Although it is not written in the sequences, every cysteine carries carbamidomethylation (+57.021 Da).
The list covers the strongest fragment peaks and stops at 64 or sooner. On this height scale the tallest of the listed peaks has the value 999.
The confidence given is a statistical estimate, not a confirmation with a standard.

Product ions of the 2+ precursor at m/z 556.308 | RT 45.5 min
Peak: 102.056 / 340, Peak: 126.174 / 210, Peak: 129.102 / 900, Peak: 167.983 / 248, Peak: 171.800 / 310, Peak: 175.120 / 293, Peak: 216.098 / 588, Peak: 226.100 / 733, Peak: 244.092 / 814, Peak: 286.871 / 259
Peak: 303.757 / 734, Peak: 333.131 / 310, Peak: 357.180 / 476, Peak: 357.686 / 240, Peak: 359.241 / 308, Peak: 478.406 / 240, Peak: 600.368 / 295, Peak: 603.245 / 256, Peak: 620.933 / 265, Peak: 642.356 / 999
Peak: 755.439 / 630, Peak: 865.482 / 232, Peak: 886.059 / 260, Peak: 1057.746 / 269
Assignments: imm E at 102.056, y1 at 175.120, a2 at 216.098, b2 at 244.092, b3 at 357.180, y3 at 359.241, y6 at 642.356, y7 at 755.439
Peptide candidates:
1. NELLGPEALR: near certain
Modified residues: none | Formula: C48H82N14O16 | Matched intensity: 44% | Bonds covered: 5 of 9 | Observed mass: 1110.601 Da | Order not shown by the fragments: N1-E2, G5-E7, A8-L9

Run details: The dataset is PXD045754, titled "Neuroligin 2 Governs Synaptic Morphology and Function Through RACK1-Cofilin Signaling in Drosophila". Organism: Drosophila melanogaster. Sample conditions: extract: affinity pull-down. The protein sample was treated with trypsin for digestion. Precursors were fragmented using HCD; instrument: Q Exactive.